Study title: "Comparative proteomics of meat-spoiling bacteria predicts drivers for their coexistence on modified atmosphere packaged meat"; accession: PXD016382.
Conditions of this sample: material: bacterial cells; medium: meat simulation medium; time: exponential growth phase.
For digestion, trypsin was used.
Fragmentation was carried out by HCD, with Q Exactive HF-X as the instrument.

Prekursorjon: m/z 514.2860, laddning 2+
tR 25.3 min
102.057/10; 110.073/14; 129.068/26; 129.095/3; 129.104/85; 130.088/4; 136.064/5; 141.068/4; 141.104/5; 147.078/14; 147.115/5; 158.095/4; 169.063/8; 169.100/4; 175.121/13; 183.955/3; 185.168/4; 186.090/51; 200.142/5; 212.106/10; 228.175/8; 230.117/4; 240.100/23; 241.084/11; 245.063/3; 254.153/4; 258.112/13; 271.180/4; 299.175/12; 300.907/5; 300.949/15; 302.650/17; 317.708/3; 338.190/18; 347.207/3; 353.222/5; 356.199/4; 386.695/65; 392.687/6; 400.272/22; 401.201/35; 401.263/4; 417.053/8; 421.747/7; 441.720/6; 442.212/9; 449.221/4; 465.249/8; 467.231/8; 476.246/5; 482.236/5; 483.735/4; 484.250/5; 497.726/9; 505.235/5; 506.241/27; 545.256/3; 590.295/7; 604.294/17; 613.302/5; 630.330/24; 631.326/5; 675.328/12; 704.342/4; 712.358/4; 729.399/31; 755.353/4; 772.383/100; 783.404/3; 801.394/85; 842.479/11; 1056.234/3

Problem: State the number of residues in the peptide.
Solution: Its length is 9 residues.

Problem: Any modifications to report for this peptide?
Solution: Negative.

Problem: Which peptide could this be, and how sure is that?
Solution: ANIVDDPKR (almost certain)

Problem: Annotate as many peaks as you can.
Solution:
- 158.095: a2
- 169.063: b2-17
- 175.121: y1
- 186.090: b2
- 271.180: a3
- 299.175: b3
- 356.199: y6-18(2+)
- 400.272: y3
- 421.747: y7(2+)
- 613.302: y5-17
- 630.330: y5
- 729.399: y6
- 842.479: y7

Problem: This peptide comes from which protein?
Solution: Putative 2-succinyl-6-hydroxy-2,4-cyclohexadiene-1-carboxylate synthase (menH, A0A9Q3XU69, Leuconostoc gasicomitatum), residues 63 to 71.

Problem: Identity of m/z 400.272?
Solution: Identity of m/z 400.272: y3 - the last 3 residues (PKR), charge 1+.

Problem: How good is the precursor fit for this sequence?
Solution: A theoretical m/z of 514.2802 puts the error at +11.3 ppm.

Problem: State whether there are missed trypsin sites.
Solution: 1: after K8.